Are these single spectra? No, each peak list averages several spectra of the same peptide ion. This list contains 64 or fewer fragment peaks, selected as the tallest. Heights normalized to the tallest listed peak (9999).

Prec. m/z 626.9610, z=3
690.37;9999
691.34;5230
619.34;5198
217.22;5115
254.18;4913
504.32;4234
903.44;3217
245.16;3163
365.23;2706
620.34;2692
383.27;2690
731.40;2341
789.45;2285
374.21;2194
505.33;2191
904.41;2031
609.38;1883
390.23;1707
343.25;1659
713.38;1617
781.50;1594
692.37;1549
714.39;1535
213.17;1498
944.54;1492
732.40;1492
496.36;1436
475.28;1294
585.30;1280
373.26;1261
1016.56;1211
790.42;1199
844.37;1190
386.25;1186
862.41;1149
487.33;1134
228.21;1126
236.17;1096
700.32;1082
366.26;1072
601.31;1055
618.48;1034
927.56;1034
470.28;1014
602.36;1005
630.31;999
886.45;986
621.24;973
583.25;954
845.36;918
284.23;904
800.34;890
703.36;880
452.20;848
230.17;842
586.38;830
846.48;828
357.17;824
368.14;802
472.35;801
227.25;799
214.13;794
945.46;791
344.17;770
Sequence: MIQEQTMLN(deam)VADNSGAR, probability 0.95
Chemical formula: C75H127N23O29S2
Calculated monoisotopic mass: 1877.8611 Da
Share of listed intensity explained: 45%
From protein: Large ribosomal subunit protein uL14 (rplN, P0ADY3)
Protein's organism: Escherichia coli
Residues whose order the peaks leave open: M1-I2, E4-Q5, L8-N9, S14-R17
What each peak is:
690.37;9999 y7
691.34;5230 y7 M+1
619.34;5198 y6
217.22;5115 a2
254.18;4913 unassigned
504.32;4234 y5
903.44;3217 unassigned
245.16;3163 b2
365.23;2706 unassigned
620.34;2692 y6 M+1
383.27;2690 unassigned
731.40;2341 b6
789.45;2285 y8
374.21;2194 unassigned
505.33;2191 unassigned
904.41;2031 unassigned
609.38;1883 unassigned
390.23;1707 y4
343.25;1659 unassigned
713.38;1617 b6-H2O
781.50;1594 unassigned
692.37;1549 unassigned
714.39;1535 unassigned
213.17;1498 unassigned
944.54;1492 unassigned
732.40;1492 unassigned
496.36;1436 unassigned
475.28;1294 unassigned
585.30;1280 unassigned
373.26;1261 b3
1016.56;1211 unassigned
790.42;1199 y8 M+1
844.37;1190 unassigned
386.25;1186 unassigned
862.41;1149 b7
487.33;1134 unassigned
228.21;1126 y2-H2O
236.17;1096 unassigned
700.32;1082 unassigned
366.26;1072 unassigned
601.31;1055 y6-H2O
618.48;1034 unassigned
927.56;1034 unassigned
470.28;1014 unassigned
602.36;1005 unassigned
630.31;999 b5
886.45;986 unassigned
621.24;973 unassigned
583.25;954 unassigned
845.36;918 unassigned
284.23;904 unassigned
800.34;890 unassigned
703.36;880 a6
452.20;848 unassigned
230.17;842 unassigned
586.38;830 unassigned
846.48;828 unassigned
357.17;824 unassigned
368.14;802 unassigned
472.35;801 unassigned
227.25;799 b2-H2O
214.13;794 unassigned
945.46;791 unassigned
344.17;770 unassigned

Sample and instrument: Sample from Escherichia coli. Peptide fragmentation: HCD. Fragment tolerance: 0.5 m/z.